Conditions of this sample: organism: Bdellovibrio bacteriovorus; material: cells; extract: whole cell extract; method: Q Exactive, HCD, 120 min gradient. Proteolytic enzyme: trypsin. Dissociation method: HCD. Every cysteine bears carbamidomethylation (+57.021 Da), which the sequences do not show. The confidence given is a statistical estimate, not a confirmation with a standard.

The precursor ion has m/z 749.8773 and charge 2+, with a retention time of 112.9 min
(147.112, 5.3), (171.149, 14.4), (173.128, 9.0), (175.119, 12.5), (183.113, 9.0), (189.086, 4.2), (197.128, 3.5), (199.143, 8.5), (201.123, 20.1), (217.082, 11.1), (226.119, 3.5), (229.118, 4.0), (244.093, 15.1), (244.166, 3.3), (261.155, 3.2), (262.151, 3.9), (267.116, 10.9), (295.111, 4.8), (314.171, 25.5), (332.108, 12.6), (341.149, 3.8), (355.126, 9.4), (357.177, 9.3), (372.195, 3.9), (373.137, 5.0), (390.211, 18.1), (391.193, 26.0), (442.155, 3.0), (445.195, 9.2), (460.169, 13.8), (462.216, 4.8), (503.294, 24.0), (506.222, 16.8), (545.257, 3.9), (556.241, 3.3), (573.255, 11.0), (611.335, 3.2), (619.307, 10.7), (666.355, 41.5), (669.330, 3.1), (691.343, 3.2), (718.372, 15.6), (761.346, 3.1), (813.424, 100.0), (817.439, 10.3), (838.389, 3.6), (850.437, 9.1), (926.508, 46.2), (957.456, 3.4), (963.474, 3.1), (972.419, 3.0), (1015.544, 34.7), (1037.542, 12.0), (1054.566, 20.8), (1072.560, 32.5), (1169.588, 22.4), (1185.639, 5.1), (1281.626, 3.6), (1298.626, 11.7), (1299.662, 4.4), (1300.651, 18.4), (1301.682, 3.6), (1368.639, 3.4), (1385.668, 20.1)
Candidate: ISEDQIFYLQSR
Assignment confidence: 0.99
Alternatives: -
Modifications: none
Chemical formula: C67H103N17O22
Monoisotopic mass: 1497.7464 Da
Error: -4.2 ppm
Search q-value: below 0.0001
Neutral mass: 1497.740 Da
Order taken from the database: none
Explained peaks:
m/z 173.128: a2
m/z 175.119: y1
m/z 183.113: b2-H2O
m/z 189.086: int SE-CO
m/z 201.123: b2
m/z 217.082: int SE
m/z 244.093: int DQ
m/z 262.151: y2
m/z 332.108: int SED
m/z 355.126: int EDQ-H2O
m/z 357.177: int DQI
m/z 372.195: y3-H2O
m/z 373.137: int EDQ
m/z 390.211: y3
m/z 445.195: b4
m/z 460.169: int SEDQ
m/z 503.294: y4
m/z 545.257: a5
m/z 573.255: b5
m/z 666.355: y5
m/z 813.424: y6
m/z 926.508: y7
m/z 1037.542: y8-NH3
m/z 1054.566: y8
m/z 1169.588: y9
m/z 1298.626: y10
m/z 1368.639: y11-NH3
m/z 1385.668: y11
Probably co-isolated: VVDLGPTVVLDSER (2+, m/z 749.91): b2 199.143, b3 314.171, y3 391.193, y4 506.222, y5 619.307, y6 718.372, y7 817.439, y9 1015.544, y10 1072.560, y11 1185.639